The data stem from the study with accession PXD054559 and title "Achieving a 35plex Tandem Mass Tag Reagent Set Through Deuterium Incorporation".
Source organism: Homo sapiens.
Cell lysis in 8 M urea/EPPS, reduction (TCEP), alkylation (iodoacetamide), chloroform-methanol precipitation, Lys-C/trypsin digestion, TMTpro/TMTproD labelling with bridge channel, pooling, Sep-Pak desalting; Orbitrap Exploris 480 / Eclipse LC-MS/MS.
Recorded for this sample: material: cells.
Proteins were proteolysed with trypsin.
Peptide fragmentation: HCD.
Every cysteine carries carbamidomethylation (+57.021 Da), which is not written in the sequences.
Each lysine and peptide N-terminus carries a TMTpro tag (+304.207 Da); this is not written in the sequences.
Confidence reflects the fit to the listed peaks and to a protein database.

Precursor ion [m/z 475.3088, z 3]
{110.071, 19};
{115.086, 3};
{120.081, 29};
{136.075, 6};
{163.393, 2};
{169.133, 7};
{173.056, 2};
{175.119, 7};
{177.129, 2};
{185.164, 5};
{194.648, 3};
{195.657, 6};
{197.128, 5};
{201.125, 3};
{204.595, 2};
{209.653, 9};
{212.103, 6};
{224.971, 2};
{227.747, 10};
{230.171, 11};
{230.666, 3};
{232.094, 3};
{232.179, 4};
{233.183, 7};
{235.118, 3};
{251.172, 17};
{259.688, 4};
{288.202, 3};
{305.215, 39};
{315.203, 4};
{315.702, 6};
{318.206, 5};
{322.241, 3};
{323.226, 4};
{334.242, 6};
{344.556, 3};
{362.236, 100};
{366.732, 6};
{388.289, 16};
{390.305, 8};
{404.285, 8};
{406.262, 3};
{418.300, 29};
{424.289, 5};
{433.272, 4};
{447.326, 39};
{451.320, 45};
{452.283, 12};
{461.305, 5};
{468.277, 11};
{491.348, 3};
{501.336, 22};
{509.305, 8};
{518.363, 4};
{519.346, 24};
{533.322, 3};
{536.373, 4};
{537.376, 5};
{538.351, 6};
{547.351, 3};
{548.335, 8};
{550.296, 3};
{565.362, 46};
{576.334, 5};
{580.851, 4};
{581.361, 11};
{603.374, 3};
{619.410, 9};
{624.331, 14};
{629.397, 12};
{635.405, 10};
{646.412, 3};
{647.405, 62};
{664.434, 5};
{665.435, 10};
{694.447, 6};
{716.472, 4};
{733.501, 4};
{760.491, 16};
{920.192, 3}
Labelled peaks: 305.215 -> cleaved tag | 390.305 -> a_1 | 418.300 -> b_1 | 451.320 -> y_1 | 491.348 -> a_2 | 501.336 -> b_2-H2O | 519.346 -> b_2 | 547.351 -> y_2-H2O | 548.335 -> y_2-NH3 | 565.362 -> y_2 | 619.410 -> a_3 | 629.397 -> b_3-H2O | 647.405 -> b_3 | 664.434 -> y_3 | 760.491 -> b_4
Shortlist:
  LTQLVNK	high
Mods: only the fixed ones
Monoisotopic mass: 1422.9055 Da
Precursor error: -0.7 ppm
Backbone bonds with an ion: 6 of 6
Species: Homo sapiens
Precursor neutral mass: 1422.905 Da
Residues the ladder does not order: none